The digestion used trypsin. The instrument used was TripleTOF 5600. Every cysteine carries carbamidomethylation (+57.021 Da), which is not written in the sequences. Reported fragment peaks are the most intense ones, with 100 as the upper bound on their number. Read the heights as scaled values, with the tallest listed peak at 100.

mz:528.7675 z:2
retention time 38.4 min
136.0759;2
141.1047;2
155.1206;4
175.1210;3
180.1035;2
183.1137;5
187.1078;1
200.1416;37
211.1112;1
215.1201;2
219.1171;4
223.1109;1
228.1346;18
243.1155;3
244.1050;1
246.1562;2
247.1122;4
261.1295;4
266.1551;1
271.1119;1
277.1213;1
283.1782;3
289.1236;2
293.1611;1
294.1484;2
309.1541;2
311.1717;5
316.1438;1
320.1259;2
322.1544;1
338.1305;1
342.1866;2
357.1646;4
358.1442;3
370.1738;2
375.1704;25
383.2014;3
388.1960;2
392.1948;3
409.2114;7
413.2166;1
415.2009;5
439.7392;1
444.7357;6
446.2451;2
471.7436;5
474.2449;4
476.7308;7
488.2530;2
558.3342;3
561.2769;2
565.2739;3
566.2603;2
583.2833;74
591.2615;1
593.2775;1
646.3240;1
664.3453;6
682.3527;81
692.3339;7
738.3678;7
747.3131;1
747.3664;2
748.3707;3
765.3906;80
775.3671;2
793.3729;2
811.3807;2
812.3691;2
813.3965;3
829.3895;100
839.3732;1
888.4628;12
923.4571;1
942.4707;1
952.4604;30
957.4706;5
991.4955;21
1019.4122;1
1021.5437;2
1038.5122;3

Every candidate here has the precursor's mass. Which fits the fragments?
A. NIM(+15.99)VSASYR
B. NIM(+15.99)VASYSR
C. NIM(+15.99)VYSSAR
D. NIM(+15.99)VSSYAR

D, which is NIM(+15.99)VSSYAR.

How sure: 99%
Marked peaks: Imm-Y = 136.0759, y1 = 175.1210, int(VS) = 187.1078, a2 = 200.1416, b2-NH3 = 211.1112, int(M(+15.99)V-CO) = 219.1171, b2 = 228.1346, y2 = 246.1562, int(M(+15.99)V) = 247.1122, int(IM(+15.99)) = 261.1295, b3-CH4SO = 311.1717, b3-H2O = 357.1646, b3-NH3 = 358.1442, b3 = 375.1704, y7-CH4SO++ = 383.2014, y3-NH3 = 392.1948, y3 = 409.2114, y7++ = 415.2009, y8-CH4SO++ = 439.7392, a4 = 446.2451, y8++ = 471.7436, b4 = 474.2449, b5 = 561.2769, y5-H2O = 565.2739, y5-NH3 = 566.2603, y5 = 583.2833, y6-H2O = 664.3453, y6 = 682.3527, b7-CH4SO = 747.3664, y7-CH4SO = 765.3906, b7 = 811.3807, y7-NH3 = 812.3691, y7 = 829.3895, y8 = 942.4707